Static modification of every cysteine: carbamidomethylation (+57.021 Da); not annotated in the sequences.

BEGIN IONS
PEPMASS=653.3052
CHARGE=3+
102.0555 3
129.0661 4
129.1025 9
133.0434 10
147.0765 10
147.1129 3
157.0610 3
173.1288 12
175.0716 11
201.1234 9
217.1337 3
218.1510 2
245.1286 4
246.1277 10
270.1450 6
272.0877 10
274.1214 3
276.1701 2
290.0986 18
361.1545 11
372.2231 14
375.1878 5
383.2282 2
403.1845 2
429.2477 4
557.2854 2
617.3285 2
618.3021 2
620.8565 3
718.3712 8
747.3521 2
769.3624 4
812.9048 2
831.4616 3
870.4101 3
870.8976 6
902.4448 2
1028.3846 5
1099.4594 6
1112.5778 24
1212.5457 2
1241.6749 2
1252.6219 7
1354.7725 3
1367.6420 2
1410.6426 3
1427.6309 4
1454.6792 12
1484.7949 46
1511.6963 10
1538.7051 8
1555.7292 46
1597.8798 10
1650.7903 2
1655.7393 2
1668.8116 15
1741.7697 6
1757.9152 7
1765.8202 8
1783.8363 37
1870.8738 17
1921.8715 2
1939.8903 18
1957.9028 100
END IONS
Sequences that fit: {"SSDITSDLGNVLTSTPNAK, carrying a calcium ion in place of two protons (+37.947 Da) at an undetermined site": "90%"}
Neutral mass: 1956.894 Da
Peak assignments:
- 129.10: y1-H2O+
- 147.08: a2+
- 147.11: y1+
- 157.06: b2-H2O+
- 175.07: b2+
- 201.12: y2-NH3+
- 218.15: y2+
- 272.09: b3-H2O+
- 290.10: b3+
- 375.19: a4+
- 403.18: b4+
- 429.25: y4+
- 617.33: y6+
- 718.37: y7+
- 769.36: y15-H2O++
- 831.46: y8+
- 1028.38: b10+
- 1367.64: y13+
- 1454.68: y14+
- 1538.71: y15-NH3+
- 1555.73: y15+
- 1650.79: y16-H2O+
- 1668.81: y16+
- 1765.82: y17-H2O+
- 1783.84: y17+
- 1870.87: y18+
- 1957.90: precursor+

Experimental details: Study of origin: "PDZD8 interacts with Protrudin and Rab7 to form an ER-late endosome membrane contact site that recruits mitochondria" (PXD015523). Sample species: Homo sapiens. Sample details: strain: HCT116; material: cells; treatment: DSP crosslinking; extract: immunoprecipitation, on-bead tryptic digest. Digestion enzyme: trypsin. Acquired on Q Exactive Plus. Note that fragments of known charge are reported as if singly charged.